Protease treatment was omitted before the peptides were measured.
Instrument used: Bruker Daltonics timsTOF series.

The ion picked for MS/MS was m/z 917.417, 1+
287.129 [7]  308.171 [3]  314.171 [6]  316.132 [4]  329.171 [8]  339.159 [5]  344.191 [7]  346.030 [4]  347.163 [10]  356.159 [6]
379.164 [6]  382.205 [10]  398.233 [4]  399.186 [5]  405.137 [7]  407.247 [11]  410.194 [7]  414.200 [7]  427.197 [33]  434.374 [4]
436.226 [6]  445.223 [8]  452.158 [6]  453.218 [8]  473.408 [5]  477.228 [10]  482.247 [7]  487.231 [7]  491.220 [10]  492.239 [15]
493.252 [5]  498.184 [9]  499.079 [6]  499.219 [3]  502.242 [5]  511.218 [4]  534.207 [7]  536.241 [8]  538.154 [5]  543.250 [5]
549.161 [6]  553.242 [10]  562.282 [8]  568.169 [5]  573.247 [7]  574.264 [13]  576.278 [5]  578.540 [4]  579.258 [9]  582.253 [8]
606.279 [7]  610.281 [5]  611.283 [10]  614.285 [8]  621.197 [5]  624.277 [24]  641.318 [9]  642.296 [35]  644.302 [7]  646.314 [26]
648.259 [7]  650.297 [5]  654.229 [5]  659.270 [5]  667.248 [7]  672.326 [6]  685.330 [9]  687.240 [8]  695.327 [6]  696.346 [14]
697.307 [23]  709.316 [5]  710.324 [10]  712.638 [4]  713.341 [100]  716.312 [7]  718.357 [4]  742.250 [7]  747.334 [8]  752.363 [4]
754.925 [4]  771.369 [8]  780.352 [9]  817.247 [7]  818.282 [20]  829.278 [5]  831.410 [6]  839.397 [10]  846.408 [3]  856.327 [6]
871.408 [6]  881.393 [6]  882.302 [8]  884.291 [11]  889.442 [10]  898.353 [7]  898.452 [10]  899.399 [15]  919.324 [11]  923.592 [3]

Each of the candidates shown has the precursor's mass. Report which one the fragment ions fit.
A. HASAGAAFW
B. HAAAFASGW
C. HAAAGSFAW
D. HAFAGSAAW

D, HAFAGSAAW. Matched b and y ions: 3 for A, 3 for B, 4 for C and 9 for D.

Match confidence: high
Fragment assignments: b8 = 713.341; b7 = 642.296; b4 = 427.197; b7-18 = 624.277; precursor-18 = 899.399; b6-18 = 553.242; y5 = 491.220; y3 = 347.163; a8 = 685.330; y8 = 780.352; a7 = 614.285; y6 = 562.282; AGSA internal = 287.129; b8-18 = 695.327; b3 = 356.159; y7 = 709.316